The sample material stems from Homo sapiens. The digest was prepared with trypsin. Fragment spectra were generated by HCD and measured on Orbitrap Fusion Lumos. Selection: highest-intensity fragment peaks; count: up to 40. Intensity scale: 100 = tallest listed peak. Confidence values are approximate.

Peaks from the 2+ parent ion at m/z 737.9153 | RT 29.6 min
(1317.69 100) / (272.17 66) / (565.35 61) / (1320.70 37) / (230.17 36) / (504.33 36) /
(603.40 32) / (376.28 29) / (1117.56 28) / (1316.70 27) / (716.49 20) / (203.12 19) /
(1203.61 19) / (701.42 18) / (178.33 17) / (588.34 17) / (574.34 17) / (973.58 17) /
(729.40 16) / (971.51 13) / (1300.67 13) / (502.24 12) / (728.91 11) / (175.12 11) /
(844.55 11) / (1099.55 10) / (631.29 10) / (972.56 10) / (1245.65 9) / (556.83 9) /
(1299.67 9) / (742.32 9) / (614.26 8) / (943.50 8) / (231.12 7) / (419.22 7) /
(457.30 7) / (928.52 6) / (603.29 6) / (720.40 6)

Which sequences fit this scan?
MVDREQLVQK[+229.1629]
Confidence in the match: near certain

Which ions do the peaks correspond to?
y1 = 376.28; y2 = 504.33; y3 = 603.40; y4 = 716.49; y5 = 844.55; y6 = 973.58; y7^2 = 565.35; b2 = 231.12; b4 = 502.24; b5 = 631.29; b9 = 1099.55; y7-NH3^2 = 556.83; b5-NH3 = 614.26; b6-NH3 = 742.32; a2 = 203.12; a5 = 603.29; parent-H2O^2 = 728.91; parent-NH3^2 = 729.40; tag ion = 230.17

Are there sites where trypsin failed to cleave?
1, after R4.

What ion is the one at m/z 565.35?
Assignment for m/z 565.35: y7^2, i.e. the last 7 residues (REQLVQK), charge 2+.

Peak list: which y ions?
y1, y2, y3, y4, y5, y6 and y7.

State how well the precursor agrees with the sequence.
The theoretical value, m/z 737.9161, yields a relative error of -1.1 ppm.